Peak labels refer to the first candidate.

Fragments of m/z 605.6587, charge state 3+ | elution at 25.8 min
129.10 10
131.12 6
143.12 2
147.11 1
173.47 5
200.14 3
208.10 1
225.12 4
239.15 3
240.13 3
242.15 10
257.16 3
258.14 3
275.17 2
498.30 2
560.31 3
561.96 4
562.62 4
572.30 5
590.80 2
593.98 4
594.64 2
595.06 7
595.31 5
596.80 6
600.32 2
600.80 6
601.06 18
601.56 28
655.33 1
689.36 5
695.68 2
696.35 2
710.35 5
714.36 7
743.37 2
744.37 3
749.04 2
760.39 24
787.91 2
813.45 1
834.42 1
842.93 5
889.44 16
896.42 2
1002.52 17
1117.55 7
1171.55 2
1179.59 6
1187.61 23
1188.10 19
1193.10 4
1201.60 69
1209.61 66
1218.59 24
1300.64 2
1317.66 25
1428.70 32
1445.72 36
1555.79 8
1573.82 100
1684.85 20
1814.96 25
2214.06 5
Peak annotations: 129.10 [y1-H2O] | 147.11 [y1] | 225.12 [b2-NH3] | 242.15 [b2] | 257.16 [y2-H2O] | 258.14 [y2-NH3] | 275.17 [y2] | 498.30 [b4] | 560.31 [y4] | 689.36 [y5] | 714.36 [y12-H2O 2+] | 743.37 [y6-NH3] | 760.39 [y6] | 813.45 [b7] | 842.93 [y14-NH3 2+] | 889.44 [y7] | 1002.52 [y8] | 1117.55 [y9] | 1218.59 [y10] | 1300.64 [y11-NH3] | 1317.66 [y11] | 1428.70 [y12-NH3] | 1445.72 [y12] | 1573.82 [y13] | 1684.85 [y14-NH3] | 1814.96 [precursor]
Possible peptides:
1) LQKQVTDLEAEREQK | 0.99
Chemical formula: C76H131N23O28
Calculated monoisotopic mass: 1813.9534 Da
Precursor mass error: +0.5 ppm
Cleavages seen: 12 of 14
Protein's organism: Homo sapiens
Observed mass: 1813.954 Da

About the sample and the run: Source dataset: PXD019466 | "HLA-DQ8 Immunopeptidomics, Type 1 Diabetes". Species: Homo sapiens. The sample: material: B lymphoblastoid cells (EBV-transformed), HLA-DQ8 immunopurified peptides; extract: anti-HLA-DQ immunoaffinity, acid elution. The workflow contained no protease digestion step. The peptides were measured on Orbitrap Fusion.